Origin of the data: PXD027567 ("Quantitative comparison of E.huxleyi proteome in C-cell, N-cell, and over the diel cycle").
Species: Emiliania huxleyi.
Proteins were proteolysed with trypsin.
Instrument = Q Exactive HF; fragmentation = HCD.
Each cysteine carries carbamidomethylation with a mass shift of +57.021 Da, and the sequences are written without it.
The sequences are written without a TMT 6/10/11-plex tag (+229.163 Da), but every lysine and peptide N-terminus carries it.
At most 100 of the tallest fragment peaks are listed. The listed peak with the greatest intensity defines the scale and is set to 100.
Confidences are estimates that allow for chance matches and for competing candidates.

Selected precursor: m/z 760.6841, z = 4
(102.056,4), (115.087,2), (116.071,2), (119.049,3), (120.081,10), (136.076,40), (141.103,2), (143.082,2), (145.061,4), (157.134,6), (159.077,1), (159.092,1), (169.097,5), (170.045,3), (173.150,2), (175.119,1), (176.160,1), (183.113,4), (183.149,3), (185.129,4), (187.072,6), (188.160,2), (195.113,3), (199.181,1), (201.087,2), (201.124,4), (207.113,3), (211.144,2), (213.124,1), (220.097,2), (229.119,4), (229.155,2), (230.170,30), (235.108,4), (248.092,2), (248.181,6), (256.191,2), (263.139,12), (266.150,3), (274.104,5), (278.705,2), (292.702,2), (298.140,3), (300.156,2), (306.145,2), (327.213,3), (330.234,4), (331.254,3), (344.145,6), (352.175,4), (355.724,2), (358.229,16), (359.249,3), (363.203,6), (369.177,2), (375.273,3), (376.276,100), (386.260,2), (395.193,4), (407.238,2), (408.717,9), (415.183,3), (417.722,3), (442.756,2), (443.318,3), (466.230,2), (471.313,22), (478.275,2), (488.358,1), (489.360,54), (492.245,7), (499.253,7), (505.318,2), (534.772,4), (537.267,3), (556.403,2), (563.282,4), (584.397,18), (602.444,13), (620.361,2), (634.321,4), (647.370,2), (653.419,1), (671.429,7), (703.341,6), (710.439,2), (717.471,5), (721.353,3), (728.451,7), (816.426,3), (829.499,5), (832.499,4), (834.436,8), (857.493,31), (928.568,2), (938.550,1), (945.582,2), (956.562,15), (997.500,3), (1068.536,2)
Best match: QLISGEVPPPAEAASLYAALDDLIK [0.99]
Molecular formula: C133[13C]8H229N29[15N]2O42; Error: +4.2 ppm; Intensity explained: 78%; Bonds covered: 13 of 24; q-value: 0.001; Neutral mass: 3038.707 Da; Order taken from the database: P8-A19
Ion assignments:
102.056,imm. E
115.087,internal-AA-CO
136.076,imm. Y
141.103,internal-PA-CO
143.082,internal-AA
145.061,internal-SG
157.134,internal-AL-CO
159.077,internal-AS
169.097,internal-PA
183.113,internal-IS-H2O
185.129,internal-AL
187.072,internal-GE
195.113,internal-PP
201.087,internal-AE
201.124,internal-IS
207.113,internal-YA-CO
229.119,internal-EV
230.170,whole tag
235.108,internal-YA
266.150,internal-PPA
274.104,internal-SGE
298.140,internal-PAE
300.156,internal-ALD
306.145,internal-YAA
330.234,a1+
344.145,internal-LDD
358.229,b1+
359.249,y1-NH3+
363.203,internal-PPPA
369.177,internal-PAEA
376.276,y1+
395.193,internal-PPAE
415.183,internal-ALDD
443.318,a2+
466.230,internal-PPAEA
471.313,b2+
489.360,y2+
492.245,internal-PPPAE
537.267,internal-PPAEAA
556.403,a3+
563.282,internal-PPPAEA
584.397,b3+
602.444,y3+
653.419,b4-H2O+
671.429,b4+
710.439,b5-H2O+
717.471,y4+
728.451,b5+
829.499,a6+
832.499,y5+
857.493,b6+
928.568,a7+
938.550,b7-H2O+
945.582,y6+
956.562,b7+